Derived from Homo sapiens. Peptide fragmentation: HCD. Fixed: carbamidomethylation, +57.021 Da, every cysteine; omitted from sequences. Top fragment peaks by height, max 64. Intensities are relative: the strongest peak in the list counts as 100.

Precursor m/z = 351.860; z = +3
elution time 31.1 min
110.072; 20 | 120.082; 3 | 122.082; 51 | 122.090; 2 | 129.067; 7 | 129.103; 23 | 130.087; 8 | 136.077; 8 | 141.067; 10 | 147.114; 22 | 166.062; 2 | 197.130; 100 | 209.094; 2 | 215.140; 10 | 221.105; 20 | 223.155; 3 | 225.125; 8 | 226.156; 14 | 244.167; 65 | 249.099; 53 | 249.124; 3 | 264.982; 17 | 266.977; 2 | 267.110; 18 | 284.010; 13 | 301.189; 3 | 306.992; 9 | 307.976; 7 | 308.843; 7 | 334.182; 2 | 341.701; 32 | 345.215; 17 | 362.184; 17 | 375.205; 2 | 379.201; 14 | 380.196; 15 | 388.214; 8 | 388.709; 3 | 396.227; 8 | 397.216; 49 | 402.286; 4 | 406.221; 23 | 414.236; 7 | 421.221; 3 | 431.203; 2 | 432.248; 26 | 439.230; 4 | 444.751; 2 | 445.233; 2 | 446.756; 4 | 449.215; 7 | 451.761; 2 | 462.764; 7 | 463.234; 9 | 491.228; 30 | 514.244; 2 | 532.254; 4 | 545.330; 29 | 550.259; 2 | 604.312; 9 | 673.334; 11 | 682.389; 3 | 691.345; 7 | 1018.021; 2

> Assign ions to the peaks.
y1 = 147.114, y2 = 244.167, y3 = 345.215, y4 = 432.248, y5 = 545.330, y6 = 682.389, y6++ = 341.701, y7++ = 406.221, y8++ = 462.764, y8+++ = 308.843, y1-H2O = 129.103, y1-NH3 = 130.087, y2-H2O = 226.156, y4-H2O = 414.236, y7-H2O++ = 397.216, b2-H2O = 225.125, b4-H2O = 491.228, b5-H2O = 604.312, b6-H2O = 691.345, a2 = 215.140, int EH-H2O = 249.099, int EH = 267.110, int LEH-H2O = 362.184, int LEH = 380.196, int HLST = 439.230, imm. H = 110.072

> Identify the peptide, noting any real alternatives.
ELEHLSTPK
ID confidence: 0.99